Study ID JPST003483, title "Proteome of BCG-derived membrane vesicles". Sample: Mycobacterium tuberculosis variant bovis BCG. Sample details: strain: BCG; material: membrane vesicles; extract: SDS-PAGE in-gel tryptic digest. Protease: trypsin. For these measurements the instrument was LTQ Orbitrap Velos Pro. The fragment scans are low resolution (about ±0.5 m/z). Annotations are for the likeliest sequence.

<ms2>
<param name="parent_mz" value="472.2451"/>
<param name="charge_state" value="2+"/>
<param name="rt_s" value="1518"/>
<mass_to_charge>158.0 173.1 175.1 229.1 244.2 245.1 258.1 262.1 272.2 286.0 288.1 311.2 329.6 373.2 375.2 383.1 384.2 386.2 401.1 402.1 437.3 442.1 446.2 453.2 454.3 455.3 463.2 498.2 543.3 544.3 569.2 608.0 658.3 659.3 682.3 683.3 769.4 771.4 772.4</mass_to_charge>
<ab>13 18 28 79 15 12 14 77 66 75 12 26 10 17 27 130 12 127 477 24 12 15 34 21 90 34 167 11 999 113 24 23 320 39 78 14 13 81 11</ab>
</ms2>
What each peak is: 175.1 = y1 +R; 262.1 = y2 +S; 375.2 = y3 +L; 446.2 = y4 +A; 543.3 = y5 +P; 272.2 = y5++; 658.3 = y6 +D; 771.4 = y7 +L; 386.2 = y7++; 286.0 = b3 +GDL; 401.1 = b4 +D; 498.2 = b5 +P; 569.2 = b6 +A; 682.3 = b7 +L; 383.1 = b4-H2O; 463.2 = precursor-H2O++; 384.2 = b4-H2O M+1; 402.1 = b4 M+1; 544.3 = y5 M+1; 659.3 = y6 M+1; 683.3 = b7 M+1; 772.4 = y7 M+1
Matches:
* GDLDPALSR (confidence 99%)
PTMs: none
Monoisotopic mass: 942.4771 Da
Explained intensity: 87%
Backbone bonds with an ion: 7 of 8
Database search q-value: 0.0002
Precursor neutral mass: 942.476 Da